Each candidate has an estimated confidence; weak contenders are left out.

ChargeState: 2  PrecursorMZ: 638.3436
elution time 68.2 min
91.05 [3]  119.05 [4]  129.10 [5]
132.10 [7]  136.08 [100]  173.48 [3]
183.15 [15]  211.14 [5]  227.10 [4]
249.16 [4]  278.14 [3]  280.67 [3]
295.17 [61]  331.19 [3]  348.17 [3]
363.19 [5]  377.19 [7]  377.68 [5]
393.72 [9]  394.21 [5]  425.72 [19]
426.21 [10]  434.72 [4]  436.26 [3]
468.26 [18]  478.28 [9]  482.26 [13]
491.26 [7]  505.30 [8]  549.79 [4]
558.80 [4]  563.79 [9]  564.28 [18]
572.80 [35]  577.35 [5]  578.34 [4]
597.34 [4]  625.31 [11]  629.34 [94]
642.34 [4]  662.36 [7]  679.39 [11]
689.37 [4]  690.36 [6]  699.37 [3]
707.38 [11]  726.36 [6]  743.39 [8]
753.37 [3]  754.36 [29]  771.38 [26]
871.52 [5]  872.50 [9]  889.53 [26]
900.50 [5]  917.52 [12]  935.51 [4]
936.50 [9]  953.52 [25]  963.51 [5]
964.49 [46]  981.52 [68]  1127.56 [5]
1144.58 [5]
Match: QPRLM(ox)EPIYL [0.99]
Modified residues: oxidation on M5; Calculated mass: 1274.6693 Da; Precursor mass error: +2.6 ppm; Backbone bonds with an ion: 5 of 9; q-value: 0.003; Taxon: Homo sapiens; Neutral mass: 1274.673 Da; Order not fixed by the main ion series: Q1-M5
What each peak is:
mz,ion
136.08,imm. Y
629.34,precursor-H2O++
981.52,b8
295.17,y2
964.49,b8-NH3
572.80,b9++
754.36,b6-NH3
771.38,b6
953.52,a8
425.72,b7-H2O++
564.28,b9-NH3++
183.15,internal-PI-CO
482.26,b8-H2O++
917.52,b8-CH4SO
625.31,b5-NH3
707.38,b6-CH4SO
426.21,b7-NH3++
563.79,b9-H2O++
478.28,b4-NH3
505.30,y4
743.39,a6
491.26,b8++
377.19,b6-H2O++
132.10,y1
377.68,b6-NH3++
1144.58,b9
1127.56,b9-NH3
963.51,b8-H2O
211.14,internal-PI
434.72,b7++
227.10,internal-EP
642.34,b5
578.34,b5-CH4SO
753.37,b6-H2O

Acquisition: The sample comes from Homo sapiens. Experimental condition: run type: fraction series; strain: SK-N-MC expressing HLA-A*02:01; material: cells; health: Ewing sarcoma; treatment: interferon gamma; dose: 100 IU/mL; time: 24 h; extract: HLA class I peptides (bb7.2 immunoprecipitation); fraction: 9. There was no protease digestion in this experiment. Setup: Orbitrap Fusion, HCD.